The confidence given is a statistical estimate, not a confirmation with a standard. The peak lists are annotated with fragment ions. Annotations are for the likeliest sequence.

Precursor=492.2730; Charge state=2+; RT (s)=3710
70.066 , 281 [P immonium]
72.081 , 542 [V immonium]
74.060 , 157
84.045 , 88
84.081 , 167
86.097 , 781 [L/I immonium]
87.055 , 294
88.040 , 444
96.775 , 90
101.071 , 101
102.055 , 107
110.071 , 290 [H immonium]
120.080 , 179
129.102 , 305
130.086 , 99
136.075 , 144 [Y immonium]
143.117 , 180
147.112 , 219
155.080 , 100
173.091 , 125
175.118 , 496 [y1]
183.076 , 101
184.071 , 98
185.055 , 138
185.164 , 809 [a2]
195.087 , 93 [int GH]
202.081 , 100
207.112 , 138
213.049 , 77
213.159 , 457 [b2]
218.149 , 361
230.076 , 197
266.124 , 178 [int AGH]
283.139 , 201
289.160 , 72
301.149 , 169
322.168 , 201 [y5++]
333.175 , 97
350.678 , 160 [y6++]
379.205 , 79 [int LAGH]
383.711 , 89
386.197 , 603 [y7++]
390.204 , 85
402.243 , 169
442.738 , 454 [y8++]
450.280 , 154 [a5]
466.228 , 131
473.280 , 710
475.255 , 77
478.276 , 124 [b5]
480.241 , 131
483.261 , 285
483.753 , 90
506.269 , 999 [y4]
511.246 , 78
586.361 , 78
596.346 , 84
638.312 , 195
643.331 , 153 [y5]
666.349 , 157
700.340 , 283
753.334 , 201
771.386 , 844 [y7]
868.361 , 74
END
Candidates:
1. VLAGHPAYR (confidence 0.99)
Calculated monoisotopic mass: 982.5348 Da; Precursor error: -3.5 ppm; Bond coverage: 6 of 8; Observed mass: 982.531 Da; Order taken from the database: P6-Y8

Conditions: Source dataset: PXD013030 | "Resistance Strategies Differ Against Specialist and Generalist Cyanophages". Conditions of this sample: organism: Synechococcus; treatment: cyanophage infection. Proteins were subjected to digestion with trypsin. Instrument: Q Exactive; fragmentation: HCD.